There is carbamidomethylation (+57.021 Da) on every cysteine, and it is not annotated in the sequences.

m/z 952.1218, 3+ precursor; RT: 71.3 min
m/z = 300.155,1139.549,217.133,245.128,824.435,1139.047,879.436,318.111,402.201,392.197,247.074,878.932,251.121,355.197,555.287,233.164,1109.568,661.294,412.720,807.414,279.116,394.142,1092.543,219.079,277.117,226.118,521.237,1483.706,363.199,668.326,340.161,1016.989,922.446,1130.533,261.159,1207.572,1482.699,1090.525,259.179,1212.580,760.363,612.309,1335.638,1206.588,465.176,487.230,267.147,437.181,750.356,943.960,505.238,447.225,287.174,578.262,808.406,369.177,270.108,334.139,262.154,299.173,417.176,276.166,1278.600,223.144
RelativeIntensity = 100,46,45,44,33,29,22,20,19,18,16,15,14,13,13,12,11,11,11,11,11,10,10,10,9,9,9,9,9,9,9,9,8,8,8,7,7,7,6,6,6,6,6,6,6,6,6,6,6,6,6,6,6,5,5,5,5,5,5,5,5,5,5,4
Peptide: IADMFPFFEGTVFENGIDAAYRSTR
Confidence in the match: near certain
Modified residues: none; Formula: C130H188N32O39S; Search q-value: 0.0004; Neutral mass: 2853.344 Da; Residues whose order the peaks leave open: I1-D3, F8-E9, G10-V12, F13-E14, G16-D18, A19-R22, T24-R25
Peak labels: 217.133 internal-FP-CO, 219.079 internal-DM-CO, 245.128 internal-FP, 247.074 internal-DM, 251.121 internal-MF-CO, 276.166 y2, 277.117 internal-FE, 279.116 internal-MF, 300.155 b3, 318.111 internal-ADM, 334.139 internal-FEG, 363.199 y3, 392.197 internal-FPF, 394.142 internal-DMF, 412.720 y7²⁺, 465.176 internal-ADMF, 521.237 internal-PFFE, 555.287 y10²⁺, 578.262 b5, 612.309 y11²⁺, 750.356 y13²⁺, 807.414 y7-NH3, 824.435 y7, 878.932 y16²⁺, 879.436 y16²⁺ M+1, 1016.989 y18²⁺, 1090.525 y19²⁺, 1092.543 y10-NH3, 1109.568 y10, 1130.533 y20-NH3²⁺, 1139.047 y20²⁺, 1139.549 y20²⁺ M+1, 1206.588 y11-NH3, 1212.580 y21²⁺, 1482.699 y13-NH3, 1483.706 y13-NH3 M+1

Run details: The peptides come from proteins digested with trypsin. The fragmentation method was HCD.